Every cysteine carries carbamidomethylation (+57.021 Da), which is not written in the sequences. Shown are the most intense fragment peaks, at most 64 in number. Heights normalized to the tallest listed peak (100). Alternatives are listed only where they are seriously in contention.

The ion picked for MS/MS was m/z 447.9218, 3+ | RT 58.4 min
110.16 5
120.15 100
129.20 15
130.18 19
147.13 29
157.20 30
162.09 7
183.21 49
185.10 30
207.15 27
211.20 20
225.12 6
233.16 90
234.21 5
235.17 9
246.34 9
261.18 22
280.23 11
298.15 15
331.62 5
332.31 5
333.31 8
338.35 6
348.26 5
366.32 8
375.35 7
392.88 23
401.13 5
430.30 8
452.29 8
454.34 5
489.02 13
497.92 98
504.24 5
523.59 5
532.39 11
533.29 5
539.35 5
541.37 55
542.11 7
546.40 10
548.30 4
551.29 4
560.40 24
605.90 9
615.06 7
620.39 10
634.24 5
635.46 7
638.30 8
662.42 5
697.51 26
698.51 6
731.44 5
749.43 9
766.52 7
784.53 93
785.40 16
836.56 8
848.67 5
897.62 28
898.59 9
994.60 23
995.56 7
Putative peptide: IFSPISHLNSVK
Match probability: 99%
PTMs: none; Calculated mass: 1340.7452 Da; Explained intensity: 68%; Bond coverage: 10 of 11; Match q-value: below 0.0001; Neutral mass: 1340.744 Da
Matched peaks: 147.13 = y1 +K, 246.34 = y2 +V, 333.31 = y3 +S, 560.40 = y5 +LN, 697.51 = y6 +H, 784.53 = y7 +S, 392.88 = y7++, 897.62 = y8 +I, 994.60 = y9 +P, 497.92 = y9++, 541.37 = y10++ +S, 615.06 = y11++ +F, 261.18 = b2 +IF, 348.26 = b3 +S, 129.20 = y1-H2O, 130.18 = y1-NH3, 430.30 = y4-NH3, 766.52 = y7-H2O, 489.02 = y9-H2O++, 532.39 = y10-H2O++, 605.90 = y11-H2O++, 233.16 = a2 or y6+++, 110.16 = immonium H, 120.15 = immonium F, 698.51 = y6 13C, 785.40 = y7 13C, 898.59 = y8 13C, 995.56 = y9 13C

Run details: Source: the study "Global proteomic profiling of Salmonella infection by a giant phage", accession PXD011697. The specimen is from Salmonella phage SPN3US. The sample: material: cells; medium: M9CA medium with glucose. Protease for the digest: trypsin. Spectra from Orbitrap Fusion Lumos. Low-resolution MS/MS; allow 0.5 m/z on fragment masses.